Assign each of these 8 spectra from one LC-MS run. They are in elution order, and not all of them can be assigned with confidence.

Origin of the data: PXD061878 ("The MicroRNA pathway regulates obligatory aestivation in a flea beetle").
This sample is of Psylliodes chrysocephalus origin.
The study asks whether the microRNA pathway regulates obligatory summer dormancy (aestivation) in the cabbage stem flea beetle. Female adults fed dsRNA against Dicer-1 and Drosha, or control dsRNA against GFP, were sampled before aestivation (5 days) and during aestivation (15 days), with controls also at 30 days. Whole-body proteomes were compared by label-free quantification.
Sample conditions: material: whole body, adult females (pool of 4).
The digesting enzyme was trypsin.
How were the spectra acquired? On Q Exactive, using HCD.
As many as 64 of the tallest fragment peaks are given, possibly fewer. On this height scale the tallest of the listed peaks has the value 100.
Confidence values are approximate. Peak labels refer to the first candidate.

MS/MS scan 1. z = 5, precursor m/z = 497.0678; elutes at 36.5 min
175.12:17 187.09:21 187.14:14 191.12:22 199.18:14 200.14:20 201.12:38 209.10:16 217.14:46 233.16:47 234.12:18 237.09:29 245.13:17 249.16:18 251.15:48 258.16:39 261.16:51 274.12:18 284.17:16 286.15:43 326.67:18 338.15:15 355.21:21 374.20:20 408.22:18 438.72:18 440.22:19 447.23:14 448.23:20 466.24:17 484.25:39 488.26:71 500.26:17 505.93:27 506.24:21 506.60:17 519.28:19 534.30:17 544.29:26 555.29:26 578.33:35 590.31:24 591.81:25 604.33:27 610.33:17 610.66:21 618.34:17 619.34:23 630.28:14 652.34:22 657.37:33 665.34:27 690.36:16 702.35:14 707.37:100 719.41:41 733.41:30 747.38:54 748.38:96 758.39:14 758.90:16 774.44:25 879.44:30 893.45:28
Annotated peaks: 284.17 (y2 +HK) | 355.21 (y3 +A) | 484.25 (y4 +E) | 555.29 (y5 +A) | 652.34 (y6 +P) | 326.67 (y6++) | 440.22 (y12+++) | 251.15 (b2 +LH) | 758.39 (b13++) | 505.93 (b13+++) | 610.33 (b16+++ +IIS) | 466.24 (y4-H2O) | 707.37 (y13-H2O++) | 338.15 (internal EAH) | 610.66 (b16+++ isotope)
Leading candidate: LHTLGHYLNLESHIISPAEAHK selected as M+1, strong, 85%
Protein match: Sarcosine dehydrogenase (PSYICH_LOCUS4877, A0A9P0GBV2); Protein positions: 136-157; Observed mass: 2480.303 Da (M+1 peak); Order not shown by the fragments: L1-H2, T3-L10, E11-H13, I14-S16, H21-K22

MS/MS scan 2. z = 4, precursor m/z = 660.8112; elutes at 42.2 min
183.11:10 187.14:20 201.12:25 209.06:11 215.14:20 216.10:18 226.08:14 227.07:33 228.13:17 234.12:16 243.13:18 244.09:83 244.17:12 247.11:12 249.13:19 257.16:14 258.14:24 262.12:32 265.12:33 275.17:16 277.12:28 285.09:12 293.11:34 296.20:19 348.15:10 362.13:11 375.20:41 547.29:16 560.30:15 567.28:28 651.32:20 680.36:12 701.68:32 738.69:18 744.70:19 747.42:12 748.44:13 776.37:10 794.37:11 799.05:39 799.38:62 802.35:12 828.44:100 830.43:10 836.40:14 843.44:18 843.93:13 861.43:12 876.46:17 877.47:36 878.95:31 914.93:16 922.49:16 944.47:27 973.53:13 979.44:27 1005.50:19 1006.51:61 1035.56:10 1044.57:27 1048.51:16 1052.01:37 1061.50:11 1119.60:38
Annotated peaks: 275.17 (y2 +QK) | 567.28 (y4 +YE) | 680.36 (y5 +L) | 922.49 (y7 +EL) | 843.44 (y13++) | 878.95 (y14++ +A) | 944.47 (y15++ +M) | 1052.01 (y17++ +SQ) | 701.68 (y17+++) | 744.70 (y18+++ +E) | 799.05 (y19+++ +Y) | 244.09 (b2 +DQ) | 257.16 (y2-H2O) | 258.14 (y2-NH3) | 226.08 (b2-H2O) | 227.07 (b2-NH3) | 216.10 (a2) | 799.38 (y19+++ isotope)
Leading candidate: DQYESQMANNRHEIELLYEQK selected as M+2, very strong, 99%
Protein match: Lamin (PSYICH_LOCUS3194, A0A9P0CK42); Protein positions: 250-270; Observed mass: 2639.216 Da (M+2 peak); Order not shown by the fragments: D1-Q2, S5-Q6, N9-I14, E15-L16, Y18-E19, Q20-K21

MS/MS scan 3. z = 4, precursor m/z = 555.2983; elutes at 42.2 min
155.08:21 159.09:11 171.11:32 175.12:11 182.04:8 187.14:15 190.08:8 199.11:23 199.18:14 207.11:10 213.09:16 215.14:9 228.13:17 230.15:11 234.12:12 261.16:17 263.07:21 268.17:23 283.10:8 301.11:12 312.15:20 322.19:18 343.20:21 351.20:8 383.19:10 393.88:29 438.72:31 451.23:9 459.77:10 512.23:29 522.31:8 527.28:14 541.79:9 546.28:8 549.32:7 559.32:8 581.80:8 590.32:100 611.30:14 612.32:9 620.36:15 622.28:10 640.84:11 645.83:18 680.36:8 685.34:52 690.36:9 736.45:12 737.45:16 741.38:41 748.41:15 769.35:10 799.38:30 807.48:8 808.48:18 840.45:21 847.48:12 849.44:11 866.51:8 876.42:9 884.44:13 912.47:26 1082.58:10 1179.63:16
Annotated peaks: 175.12 (y1 +R) | 322.19 (y2 +F) | 451.23 (y3 +E) | 685.34 (y5 +PH) | 799.38 (y6 +N) | 912.47 (y7 +L) | 1082.58 (y9 +GI) | 541.79 (y9++) | 1179.63 (y10 +P) | 590.32 (y10++) | 393.88 (y10+++) | 640.84 (y11++ +T) | 230.15 (b2 +TK) | 741.38 (b7) | 840.45 (b8 +V) | 581.80 (y10-NH3++) | 680.36 (y12-H2O++) | 268.17 (internal PGI) | 312.15 (internal PDV) | 383.19 (internal PDVA) | 512.23 (internal PDVAE) | 611.30 (internal PDVAEV)
Leading candidate: TKPDVAEVPTPGILNPHEFR selected as M+1, very strong, 99%
Protein match: Farnesoic acid O-methyl transferase domain-containing protein (PSYICH_LOCUS7491, A0A9P0CVC4); Protein positions: 68-87; Observed mass: 2217.164 Da (M+1 peak); Order not shown by the fragments: T1-K2, P3-E7, G12-I13, P16-H17

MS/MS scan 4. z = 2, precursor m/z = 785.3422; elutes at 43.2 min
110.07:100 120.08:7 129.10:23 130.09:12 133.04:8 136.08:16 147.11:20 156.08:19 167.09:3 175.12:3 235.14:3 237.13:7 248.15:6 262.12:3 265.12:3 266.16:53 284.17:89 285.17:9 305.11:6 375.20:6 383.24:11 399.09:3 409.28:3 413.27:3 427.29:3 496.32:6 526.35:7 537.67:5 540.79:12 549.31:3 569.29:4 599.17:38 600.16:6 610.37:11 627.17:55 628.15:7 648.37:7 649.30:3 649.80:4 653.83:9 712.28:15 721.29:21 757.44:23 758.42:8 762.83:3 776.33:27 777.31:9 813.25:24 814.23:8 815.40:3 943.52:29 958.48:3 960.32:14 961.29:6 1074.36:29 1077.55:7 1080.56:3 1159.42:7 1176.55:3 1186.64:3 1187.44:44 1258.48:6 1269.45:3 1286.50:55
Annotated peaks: 147.11 (y1 +K) | 284.17 (y2 +H) | 383.24 (y3 +V) | 496.32 (y4 +L) | 610.37 (y5 +N) | 757.44 (y6 +F) | 943.52 (y7 +W) | 1080.56 (y8 +H) | 540.79 (y8++) | 569.29 (y9++ +G) | 627.17 (b5) | 813.25 (b6 +W) | 960.32 (b7 +F) | 1074.36 (b8 +N) | 537.67 (b8++) | 1187.44 (b9 +L) | 1286.50 (b10 +V) | 712.28 (b11++ +H) | 129.10 (y1-H2O) | 130.09 (y1-NH3) | 266.16 (y2-H2O) | 599.17 (a5) | 776.33 (precursor-H2O++) | 375.20 (internal FNL) | 110.07 (imm H) | 120.08 (imm F) | 133.04 (imm C(cam))
Leading candidate: C[Pyro-carbamidomethyl]EC[Carbamidomethyl]GHWFNLVHK, moderate, 70%
Observed mass: 1568.670 Da

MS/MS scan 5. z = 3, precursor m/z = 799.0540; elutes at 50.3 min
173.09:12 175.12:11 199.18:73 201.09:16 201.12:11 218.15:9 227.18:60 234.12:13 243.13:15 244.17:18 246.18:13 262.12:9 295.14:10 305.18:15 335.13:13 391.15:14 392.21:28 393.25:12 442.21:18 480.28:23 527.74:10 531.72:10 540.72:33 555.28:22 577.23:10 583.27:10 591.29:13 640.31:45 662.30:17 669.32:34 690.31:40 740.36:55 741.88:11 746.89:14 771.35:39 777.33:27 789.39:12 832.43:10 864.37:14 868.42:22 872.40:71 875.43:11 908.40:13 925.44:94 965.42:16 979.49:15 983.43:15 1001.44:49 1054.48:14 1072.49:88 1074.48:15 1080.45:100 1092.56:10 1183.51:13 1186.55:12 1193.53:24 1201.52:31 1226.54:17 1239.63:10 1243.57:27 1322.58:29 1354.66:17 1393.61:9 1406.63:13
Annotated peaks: 218.15 (y2 +AK) | 305.18 (y3 +S) | 392.21 (y4 +S) | 555.28 (y5 +Y) | 669.32 (y6 +N) | 740.36 (y7 +A) | 868.42 (y8 +Q) | 925.44 (y9 +G) | 1186.55 (y11 +NF) | 1243.57 (y12 +G) | 1406.63 (y13 +Y) | 227.18 (b2 +II) | 875.43 (b9) | 201.12 (y2-NH3) | 908.40 (y9-NH3) | 1226.54 (y12-NH3) | 199.18 (a2) | 173.09 (internal TA) | 234.12 (internal NF-CO) | 262.12 (internal NF) | 335.13 (internal YGN)
Leading candidate: IIMTASNSGLYGNFGQANYSSAK selected as M+1, very strong, 99%
Protein match: Peroxisomal multifunctional enzyme type 2 (PSYICH_LOCUS8535, A0A9P0GF57); Protein positions: 145-167; Observed mass: 2394.140 Da (M+1 peak); Order not shown by the fragments: M3-G9, N13-F14, A22-K23

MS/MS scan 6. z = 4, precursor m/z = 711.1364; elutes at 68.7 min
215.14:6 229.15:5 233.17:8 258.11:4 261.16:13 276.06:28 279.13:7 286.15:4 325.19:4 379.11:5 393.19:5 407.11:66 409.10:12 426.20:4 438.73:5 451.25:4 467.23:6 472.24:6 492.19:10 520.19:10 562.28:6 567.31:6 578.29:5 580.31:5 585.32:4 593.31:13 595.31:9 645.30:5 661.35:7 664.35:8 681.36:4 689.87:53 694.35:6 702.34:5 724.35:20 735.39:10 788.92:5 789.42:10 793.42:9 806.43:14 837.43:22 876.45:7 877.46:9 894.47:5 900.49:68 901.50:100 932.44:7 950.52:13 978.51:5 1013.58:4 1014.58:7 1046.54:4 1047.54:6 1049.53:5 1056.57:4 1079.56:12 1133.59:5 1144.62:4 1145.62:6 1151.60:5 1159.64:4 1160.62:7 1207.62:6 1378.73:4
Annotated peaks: 261.16 (y2 +NK) | 562.28 (y5 +SDV) | 661.35 (y6 +V) | 789.42 (y7 +Q) | 1056.57 (y10 +GPL) | 1378.73 (y13 +PPQ) | 689.87 (y13++) | 788.92 (y15++ +PT) | 467.23 (b4) | 580.31 (b5 +I) | 694.35 (b6 +N) | 793.42 (b7 +V) | 894.47 (b8 +T) | 1151.60 (b11 +VTG) | 681.36 (y13-NH3++) | 876.45 (b8-H2O) | 438.73 (b8-H2O++) | 1133.59 (b11-H2O) | 567.31 (b11-H2O++) | 578.29 (internal PTPPQG) | 877.46 (b8-H2O isotope)
Leading candidate: DTHIINVTVTGIPTPPQGPLQVSDVNK selected as M+1, very strong, 99%
Protein match: non-specific serine/threonine protein kinase (PSYICH_LOCUS4557, A0A9P0CR31); Protein positions: 4724-4750; Observed mass: 2840.516 Da (M+1 peak); Order not shown by the fragments: D1-I4, V9-G11, P13-T14, P15-Q17, G18-L20, S23-V25, N26-K27

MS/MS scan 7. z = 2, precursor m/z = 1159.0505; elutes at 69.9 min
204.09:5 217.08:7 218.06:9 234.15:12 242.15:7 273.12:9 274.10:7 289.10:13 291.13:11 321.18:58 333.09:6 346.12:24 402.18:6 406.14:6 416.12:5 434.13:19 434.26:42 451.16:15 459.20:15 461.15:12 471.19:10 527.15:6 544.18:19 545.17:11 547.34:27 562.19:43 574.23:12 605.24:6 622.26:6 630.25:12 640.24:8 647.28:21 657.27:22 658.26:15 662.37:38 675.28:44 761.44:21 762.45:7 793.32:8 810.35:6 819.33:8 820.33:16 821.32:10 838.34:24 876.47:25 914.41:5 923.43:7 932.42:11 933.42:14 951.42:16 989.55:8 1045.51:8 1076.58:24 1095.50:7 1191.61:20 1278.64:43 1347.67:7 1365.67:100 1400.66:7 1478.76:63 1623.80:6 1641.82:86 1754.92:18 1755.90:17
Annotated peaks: 234.15 (y2 +SK) | 321.18 (y3 +S) | 434.26 (y4 +I) | 547.34 (y5 +I) | 662.37 (y6 +D) | 761.44 (y7 +V) | 876.47 (y8 +D) | 989.55 (y9 +L) | 1076.58 (y10 +S) | 1191.61 (y11 +D) | 1278.64 (y12 +S) | 1365.67 (y13 +S) | 1478.76 (y14 +L) | 1641.82 (y15 +Y) | 1754.92 (y16 +I) | 217.08 (b2 +TD) | 274.10 (b3 +G) | 434.13 (b4 +C[Carbamidomethyl]) | 562.19 (b5 +Q) | 675.28 (b6 +I) | 838.34 (b7 +Y) | 951.42 (b8 +L) | 1347.67 (y13-H2O) | 1623.80 (y15-H2O) | 416.12 (b4-H2O) | 544.18 (b5-H2O) | 545.17 (b5-NH3) | 657.27 (b6-H2O) | 820.33 (b7-H2O) | 933.42 (b8-H2O) | 406.14 (a4) | 647.28 (a6) | 810.35 (a7) | 923.43 (a8) | 218.06 (internal GC[Carbamidomethyl]) | 242.15 (internal QI) | 289.10 (internal C[Carbamidomethyl]Q) | 333.09 (internal DGC[Carbamidomethyl]) | 346.12 (internal GC[Carbamidomethyl]Q) | 459.20 (internal GC[Carbamidomethyl]QI) | 461.15 (internal DGC[Carbamidomethyl]Q)
Leading candidate: TDGC[Carbamidomethyl]QIYLSSDSLDVDIISSK selected as M+1, very strong, 99%
Protein match: C-CAP/cofactor C-like domain-containing protein (PSYICH_LOCUS6507, A0A9P0CT59); Protein positions: 357-377; Observed mass: 2316.086 Da (M+1 peak); Order not shown by the fragments: T1-D2, S20-K21

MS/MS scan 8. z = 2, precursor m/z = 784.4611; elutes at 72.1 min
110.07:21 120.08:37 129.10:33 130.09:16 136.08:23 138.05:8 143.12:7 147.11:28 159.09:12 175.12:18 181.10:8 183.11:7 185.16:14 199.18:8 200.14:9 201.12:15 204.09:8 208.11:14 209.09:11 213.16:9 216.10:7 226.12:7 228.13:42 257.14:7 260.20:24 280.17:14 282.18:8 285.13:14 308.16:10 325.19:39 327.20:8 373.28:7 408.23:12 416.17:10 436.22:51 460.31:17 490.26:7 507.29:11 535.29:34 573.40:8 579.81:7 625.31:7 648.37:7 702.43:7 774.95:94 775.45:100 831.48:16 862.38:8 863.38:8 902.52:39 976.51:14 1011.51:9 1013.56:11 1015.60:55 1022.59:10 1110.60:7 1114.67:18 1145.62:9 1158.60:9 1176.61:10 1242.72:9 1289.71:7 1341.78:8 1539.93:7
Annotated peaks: 147.11 (y1 +K) | 260.20 (y2 +L) | 373.28 (y3 +L) | 460.31 (y4 +S) | 573.40 (y5 +I) | 702.43 (y6 +E) | 831.48 (y7 +E) | 902.52 (y8 +A) | 1015.60 (y9 +L) | 1114.67 (y10 +V) | 226.12 (b2 +QP) | 325.19 (b3 +V) | 129.10 (y1-H2O) | 130.09 (y1-NH3) | 208.11 (b2-H2O) | 209.09 (b2-NH3) | 308.16 (b3-NH3) | 436.22 (b4-NH3) | 535.29 (b5-NH3) | 648.37 (b6-NH3) | 976.51 (b9-H2O) | 1289.71 (b12-H2O) | 774.95 (precursor-H2O++) | 183.11 (internal IS-H2O) | 185.16 (internal VL-CO) | 200.14 (internal VQ-CO) | 201.12 (internal IS) | 213.16 (internal VL) | 228.13 (internal VQ) | 327.20 (internal VQV) | 775.45 (precursor-H2O++ isotope)
Leading candidate: QPVQVLAEEISLLK selected as M+1, very strong, 99%
Protein match: Myosin light chain kinase, smooth muscle (PSYICH_LOCUS3362, A0A9P0G9M1); Protein positions: 6243-6256; Observed mass: 1566.908 Da (M+1 peak); Order not shown by the fragments: Q1-P2